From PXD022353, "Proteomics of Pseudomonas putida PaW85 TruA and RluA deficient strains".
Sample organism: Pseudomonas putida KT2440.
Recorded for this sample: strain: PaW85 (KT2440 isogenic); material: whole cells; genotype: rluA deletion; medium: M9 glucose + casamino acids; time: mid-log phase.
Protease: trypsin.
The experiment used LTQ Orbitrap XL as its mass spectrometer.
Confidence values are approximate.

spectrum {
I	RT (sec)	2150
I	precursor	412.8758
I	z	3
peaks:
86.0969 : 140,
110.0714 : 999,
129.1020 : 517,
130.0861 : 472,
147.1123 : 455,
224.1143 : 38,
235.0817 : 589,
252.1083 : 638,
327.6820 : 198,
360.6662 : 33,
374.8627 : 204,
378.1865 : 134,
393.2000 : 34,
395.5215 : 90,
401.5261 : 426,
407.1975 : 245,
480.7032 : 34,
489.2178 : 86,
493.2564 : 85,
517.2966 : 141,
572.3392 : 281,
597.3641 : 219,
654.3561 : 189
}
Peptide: NHTMVHEQLK
Posterior probability: 99%
Modifications: none | Precursor mass error: -2.0 ppm | Bonds covered: 6 of 9 | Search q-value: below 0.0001 | Protein: Citrate synthase (gltA, Q88FA4) | Protein's organism: Pseudomonas putida
Peak annotations:
86.10 → L/I immonium
110.07 → H immonium
129.10 → y1-H2O
130.09 → y1-NH3
147.11 → y1
224.11 → a2
235.08 → b2-NH3
252.11 → b2
327.68 → y5^2+
360.67 → b6^2+
374.86 → y9^3+
407.20 → prec-NH3^3+
480.70 → b8-NH3^2+
489.22 → b8^2+
493.26 → y8^2+
517.30 → y4
654.36 → y5